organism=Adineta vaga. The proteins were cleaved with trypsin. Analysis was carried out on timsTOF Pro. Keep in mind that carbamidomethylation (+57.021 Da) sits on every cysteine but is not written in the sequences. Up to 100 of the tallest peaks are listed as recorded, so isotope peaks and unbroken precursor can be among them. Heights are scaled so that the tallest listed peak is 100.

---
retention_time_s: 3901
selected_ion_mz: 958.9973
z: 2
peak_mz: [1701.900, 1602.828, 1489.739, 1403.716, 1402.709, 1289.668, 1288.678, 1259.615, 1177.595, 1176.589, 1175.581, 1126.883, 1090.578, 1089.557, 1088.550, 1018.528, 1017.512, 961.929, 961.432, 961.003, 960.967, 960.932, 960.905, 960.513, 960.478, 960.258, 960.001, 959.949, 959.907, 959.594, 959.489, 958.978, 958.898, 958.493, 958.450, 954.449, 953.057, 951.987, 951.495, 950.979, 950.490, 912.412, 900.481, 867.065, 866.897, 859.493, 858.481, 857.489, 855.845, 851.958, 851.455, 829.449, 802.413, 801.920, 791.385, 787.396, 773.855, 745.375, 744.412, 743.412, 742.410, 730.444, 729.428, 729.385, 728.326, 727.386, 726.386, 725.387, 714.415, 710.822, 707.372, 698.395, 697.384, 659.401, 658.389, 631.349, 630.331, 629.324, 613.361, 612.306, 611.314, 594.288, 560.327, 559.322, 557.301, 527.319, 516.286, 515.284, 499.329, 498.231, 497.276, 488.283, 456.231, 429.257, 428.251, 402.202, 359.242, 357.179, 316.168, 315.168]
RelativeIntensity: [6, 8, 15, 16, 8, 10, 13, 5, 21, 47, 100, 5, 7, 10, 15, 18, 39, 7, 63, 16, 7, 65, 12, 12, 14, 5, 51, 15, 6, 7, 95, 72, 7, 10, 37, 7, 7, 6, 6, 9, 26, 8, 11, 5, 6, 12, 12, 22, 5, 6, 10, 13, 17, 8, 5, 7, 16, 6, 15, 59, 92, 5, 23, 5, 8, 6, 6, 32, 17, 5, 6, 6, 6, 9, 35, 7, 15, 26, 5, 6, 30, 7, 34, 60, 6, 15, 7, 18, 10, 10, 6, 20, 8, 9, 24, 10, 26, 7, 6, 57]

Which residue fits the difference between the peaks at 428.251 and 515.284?
The residue mass of serine (S) is 87.032, which matches the gap of 87.033.

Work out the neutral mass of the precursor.
M = (m/z − 1.00728) × 2 = 1915.980 Da.

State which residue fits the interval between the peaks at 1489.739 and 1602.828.
The step is 113.089; leucine or isoleucine (L/I) has residue mass 113.084 and matches it.

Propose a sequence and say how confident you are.
SQVLSNISACQAVAEAIR, almost certain

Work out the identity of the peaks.
b3 at 315.168, b3 iso1 at 316.168, y3 at 359.242, internal-SNIS at 402.202, b4 at 428.251, b4 iso1 at 429.257, y4 at 488.283, b5-H2O at 497.276, b5 at 515.284, b5 iso1 at 516.286, y5 at 559.322, y5 iso1 at 560.327, b6-H2O at 611.314, b6-NH3 at 612.306, b6 at 629.324, b6 iso1 at 630.331, y6 at 658.389, a7 at 714.415, b7-NH3 at 725.387, b7-NH3 iso1 at 726.386, y7 at 729.428, b7 at 742.410, b7 iso1 at 743.412, b7 iso2 at 744.412, y14(2+) at 745.375, y15(2+) at 801.920, b8 at 829.449, y16(2+) at 851.455, y16(2+) iso1 at 851.958, y8 at 857.489, b9 at 900.481, precursor-NH3(2+) at 950.490, y9 at 1017.512, y10 at 1088.550, y10 iso1 at 1089.557, y11 at 1175.581, y11 iso1 at 1176.589, y11 iso2 at 1177.595, b12 at 1259.615, y12 at 1288.678, y13 at 1402.709, y14 at 1489.739, y15 at 1602.828, y16 at 1701.900